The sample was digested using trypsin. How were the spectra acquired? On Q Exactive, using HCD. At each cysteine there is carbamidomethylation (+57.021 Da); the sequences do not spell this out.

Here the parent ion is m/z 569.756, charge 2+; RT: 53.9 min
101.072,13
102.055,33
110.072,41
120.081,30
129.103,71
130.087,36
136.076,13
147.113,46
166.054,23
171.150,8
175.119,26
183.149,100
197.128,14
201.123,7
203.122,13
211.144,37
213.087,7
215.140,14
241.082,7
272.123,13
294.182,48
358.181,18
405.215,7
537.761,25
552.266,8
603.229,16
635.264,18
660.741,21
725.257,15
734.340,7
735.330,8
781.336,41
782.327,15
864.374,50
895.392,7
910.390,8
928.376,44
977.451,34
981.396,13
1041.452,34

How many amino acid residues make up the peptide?
Length: 9 residues.

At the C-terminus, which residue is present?
Lysine, i.e. K.

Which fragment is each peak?
  147.113 y1 +K
  294.182 y2 +F
  552.266 y4 +EE
  781.336 y6 +ND
  928.376 y7 +M[Oxidation]
  1041.452 y8 +L
  211.144 b2 +PL
  358.181 b3 +M[Oxidation]
  129.103 y1-18
  130.087 y1-17
  405.215 y3-18
  864.374 y7-64
  183.149 a2
  537.761 prec-64^2
  102.055 imm. E
  120.081 imm. F

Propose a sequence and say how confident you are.
PLM[Oxidation]NDEEFK
Match confidence: very high

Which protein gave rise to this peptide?
carnitine O-palmitoyltransferase (CPT1A, Q6B842, Gallus gallus), residues 192 to 200.

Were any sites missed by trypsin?
No.

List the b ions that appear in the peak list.
b2 and b3.

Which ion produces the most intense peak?
Ion: a2. m/z: 183.149. Corresponds to the first 2 residues (PL), charge 1+, minus CO.